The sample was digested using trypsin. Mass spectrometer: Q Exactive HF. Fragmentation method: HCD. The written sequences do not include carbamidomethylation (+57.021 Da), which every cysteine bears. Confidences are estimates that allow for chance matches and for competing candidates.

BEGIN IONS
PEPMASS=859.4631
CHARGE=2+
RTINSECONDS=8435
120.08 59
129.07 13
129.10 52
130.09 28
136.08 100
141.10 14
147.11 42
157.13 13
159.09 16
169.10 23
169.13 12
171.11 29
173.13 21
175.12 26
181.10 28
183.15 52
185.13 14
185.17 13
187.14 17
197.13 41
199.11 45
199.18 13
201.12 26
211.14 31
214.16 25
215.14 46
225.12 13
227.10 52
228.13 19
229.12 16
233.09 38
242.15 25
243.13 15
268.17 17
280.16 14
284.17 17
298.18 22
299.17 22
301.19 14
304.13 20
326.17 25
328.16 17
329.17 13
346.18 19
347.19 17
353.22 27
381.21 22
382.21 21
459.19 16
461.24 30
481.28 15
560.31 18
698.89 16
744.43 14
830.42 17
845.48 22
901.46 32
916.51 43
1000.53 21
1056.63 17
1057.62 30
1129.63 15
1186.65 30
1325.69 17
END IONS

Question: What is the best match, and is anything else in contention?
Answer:
1. YSAPLGNVATALVNAEK, secure, 99%

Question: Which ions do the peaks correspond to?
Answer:
147.11	y1
461.24	y4
560.31	y5
744.43	y7
845.48	y8
916.51	y9
1129.63	y11
1186.65	y12
698.89	y14++
129.10	y1-H2O
130.09	y1-NH3
233.09	b2-H2O
304.13	b3-H2O
268.17	internal-PLG
382.21	internal-PLGN
481.28	internal-PLGNV
136.08	immonium Y

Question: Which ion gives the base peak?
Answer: The ion observed at m/z 136.08 is immonium Y. It represents the immonium ion of tyrosine.

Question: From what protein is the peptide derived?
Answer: Domain of unknown function WSN domain-containing protein (CELE_M70.3, Q965J8, Caenorhabditis elegans), residues 609 to 625.

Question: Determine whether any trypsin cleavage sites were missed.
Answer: Zero.